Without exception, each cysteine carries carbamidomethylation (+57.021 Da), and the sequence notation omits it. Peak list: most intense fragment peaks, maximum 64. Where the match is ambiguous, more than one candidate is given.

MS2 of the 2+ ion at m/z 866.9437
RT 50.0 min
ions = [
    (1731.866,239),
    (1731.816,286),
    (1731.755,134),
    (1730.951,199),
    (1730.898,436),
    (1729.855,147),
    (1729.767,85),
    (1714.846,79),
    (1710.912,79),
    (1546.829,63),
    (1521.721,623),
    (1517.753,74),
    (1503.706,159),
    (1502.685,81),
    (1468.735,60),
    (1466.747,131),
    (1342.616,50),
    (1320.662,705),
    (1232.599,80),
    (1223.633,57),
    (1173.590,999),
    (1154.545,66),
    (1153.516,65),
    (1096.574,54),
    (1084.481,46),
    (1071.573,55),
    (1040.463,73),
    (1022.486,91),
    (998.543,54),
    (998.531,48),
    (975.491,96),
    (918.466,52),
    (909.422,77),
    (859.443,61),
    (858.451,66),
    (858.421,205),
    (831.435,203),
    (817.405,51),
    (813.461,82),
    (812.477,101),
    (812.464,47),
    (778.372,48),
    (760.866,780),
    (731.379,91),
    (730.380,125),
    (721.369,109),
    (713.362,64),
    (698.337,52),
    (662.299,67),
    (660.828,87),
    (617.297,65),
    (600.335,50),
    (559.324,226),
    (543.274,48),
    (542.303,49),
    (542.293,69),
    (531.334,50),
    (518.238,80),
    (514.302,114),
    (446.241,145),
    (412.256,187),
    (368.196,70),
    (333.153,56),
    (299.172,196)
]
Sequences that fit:
  VLPGNVMYELVNNDR: 99%
Modifications: none; Molecular formula: C75H121N21O24S; Share of listed intensity explained: 21%; Bonds covered: 8 of 14; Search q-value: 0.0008; Neutral mass: 1731.873 Da; Order not shown by the fragments: P3-V6, N12-R15
Labelled peaks:
518.238	y(4)
617.297	y(5)
730.380	y(6)
859.443	y(7)
1022.486	y(8)
1153.516	y(9)
760.866	y(13) 2+
817.405	y(14) 2+
713.362	y(6)-NH3
1502.685	y(13)-H2O
1503.706	y(13)-NH3
858.421	p-NH3 2+
731.379	y(6) isotope
Probably co-isolated: ANLIFPTGSPSWSNIK [z=2] - b(3) 299.172, b(4) 412.256, b(5) 559.324, y(7) 831.435, y(8) 918.466, y(9) 975.491, b(10) 998.531, y(11) 1173.590, y(12) 1320.662, y(14) 1546.829

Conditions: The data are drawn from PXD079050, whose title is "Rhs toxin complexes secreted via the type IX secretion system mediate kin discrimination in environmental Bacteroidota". The sample comes from Chryseobacterium nematophagum. Sample details: material: culture supernatant (secreted proteins); time: overnight culture; extract: TCA precipitation. The protease here was trypsin. Instrument of acquisition: timsTOF HT.